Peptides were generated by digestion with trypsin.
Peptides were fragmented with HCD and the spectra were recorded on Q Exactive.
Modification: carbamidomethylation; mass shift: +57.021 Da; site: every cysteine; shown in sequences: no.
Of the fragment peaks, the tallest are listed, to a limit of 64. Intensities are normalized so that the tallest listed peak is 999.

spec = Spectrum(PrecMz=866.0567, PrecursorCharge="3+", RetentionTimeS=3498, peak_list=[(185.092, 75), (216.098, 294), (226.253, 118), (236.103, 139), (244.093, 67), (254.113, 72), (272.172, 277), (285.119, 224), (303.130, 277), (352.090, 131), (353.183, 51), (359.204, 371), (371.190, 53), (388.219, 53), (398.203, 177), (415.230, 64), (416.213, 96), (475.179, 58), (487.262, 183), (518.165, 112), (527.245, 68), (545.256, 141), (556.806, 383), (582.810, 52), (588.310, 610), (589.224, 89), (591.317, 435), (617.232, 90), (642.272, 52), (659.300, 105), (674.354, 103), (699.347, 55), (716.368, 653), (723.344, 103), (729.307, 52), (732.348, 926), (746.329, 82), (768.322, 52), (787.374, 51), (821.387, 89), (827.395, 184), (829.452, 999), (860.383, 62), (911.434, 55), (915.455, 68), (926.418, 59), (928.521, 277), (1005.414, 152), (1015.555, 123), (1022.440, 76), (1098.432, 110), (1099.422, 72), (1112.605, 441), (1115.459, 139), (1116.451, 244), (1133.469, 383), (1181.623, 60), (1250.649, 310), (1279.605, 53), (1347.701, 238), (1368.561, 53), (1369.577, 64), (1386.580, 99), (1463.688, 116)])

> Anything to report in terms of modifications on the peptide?
Reportable modification: yes; phosphorylation on S14.

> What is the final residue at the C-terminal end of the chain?
Arginine, i.e. R.

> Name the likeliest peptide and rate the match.
TNSIENSGSDQPSS[Phospho]PSVLQTQSPR
Estimated confidence: very high

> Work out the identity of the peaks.
272.172: y2 +PR | 359.204: y3 +S | 487.262: y4 +Q | 588.310: y5 +T | 716.368: y6 +Q | 829.452: y7 +L | 415.230: y7²⁺ | 928.521: y8 +V | 1015.555: y9 +S | 1112.605: y10 +P | 556.806: y10²⁺ | 1279.605: y11 +S[Phospho] | 1463.688: y13 +PS | 732.348: y13²⁺ | 216.098: b2 +TN | 303.130: b3 +S | 416.213: b4 +I | 545.256: b5 +E | 659.300: b6 +N | 746.329: b7 +S | 1005.414: b10 +GSD | 1133.469: b11 +Q | 699.347: y6-NH3 | 1181.623: y11-H3PO4 | 591.317: y11-H3PO4²⁺ | 723.344: y13-H2O²⁺ | 787.374: y14-H2O²⁺ | 285.119: b3-H2O | 398.203: b4-H2O | 527.245: b5-H2O | 642.272: b6-NH3 | 729.307: b7-NH3 | 1115.459: b11-H2O | 1116.451: b11-NH3 | 1386.580: b14-H3PO4 | 388.219: a4 | 860.383: p-NH3³⁺ | 185.092: int(PS) | 244.093: int(EN) | 352.090: int(PSS[Phospho])

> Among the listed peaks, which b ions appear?
b2, b3, b4, b5, b6, b7, b10 and b11.